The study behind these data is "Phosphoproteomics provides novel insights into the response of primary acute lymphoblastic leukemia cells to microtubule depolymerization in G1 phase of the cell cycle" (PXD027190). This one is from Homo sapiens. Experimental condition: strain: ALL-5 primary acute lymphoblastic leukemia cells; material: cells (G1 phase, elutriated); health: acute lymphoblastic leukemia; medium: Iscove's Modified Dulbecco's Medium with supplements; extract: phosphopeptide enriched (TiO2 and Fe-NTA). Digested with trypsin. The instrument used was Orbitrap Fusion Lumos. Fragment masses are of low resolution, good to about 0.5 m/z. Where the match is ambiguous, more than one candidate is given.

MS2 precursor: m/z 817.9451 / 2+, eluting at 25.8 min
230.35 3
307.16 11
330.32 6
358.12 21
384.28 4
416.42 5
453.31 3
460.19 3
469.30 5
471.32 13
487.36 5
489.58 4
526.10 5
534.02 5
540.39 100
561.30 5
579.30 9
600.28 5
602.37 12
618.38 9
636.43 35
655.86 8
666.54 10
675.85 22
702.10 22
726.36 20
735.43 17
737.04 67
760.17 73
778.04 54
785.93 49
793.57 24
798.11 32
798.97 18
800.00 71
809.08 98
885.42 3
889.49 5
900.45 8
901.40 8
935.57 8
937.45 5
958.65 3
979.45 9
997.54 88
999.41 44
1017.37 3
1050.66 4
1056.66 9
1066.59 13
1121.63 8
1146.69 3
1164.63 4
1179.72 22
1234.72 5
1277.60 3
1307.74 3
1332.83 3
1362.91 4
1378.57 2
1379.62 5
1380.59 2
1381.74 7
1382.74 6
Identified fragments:
a1	330.32
b1	358.12
y3	416.42
b2-H2O	453.31
y4-H2O	469.30
b2	471.32
y4	487.36
y10-H3PO4^2+	534.02
b3-H3PO4	540.39
y5	600.28
b4	735.43
precursor-H2O^2+	809.08
b6-H2O	889.49
y8	900.45
b7-H3PO4	937.45
y9-H2O	979.45
y9	997.54
b7-H2O	1017.37
b8-H3PO4	1050.66
y10-H3PO4	1066.59
b9-H3PO4	1121.63
y10-H2O	1146.69
y10	1164.63
y11-H3PO4	1179.72
b10-H3PO4	1234.72
y11	1277.60
b10	1332.83
b11-H3PO4	1362.91
Interpretation: (tmt)-QLS(ph)PATQLAIQR, high
PTMs: a TMT 6/10/11-plex tag on the N-terminus and phosphorylation on S3
Chemical formula: C65[13C]4H121N19[15N]O23P
Monoisotopic mass: 1633.8756 Da
Share of listed intensity explained: 41%
Organism: Homo sapiens
Measured neutral mass: 1633.876 Da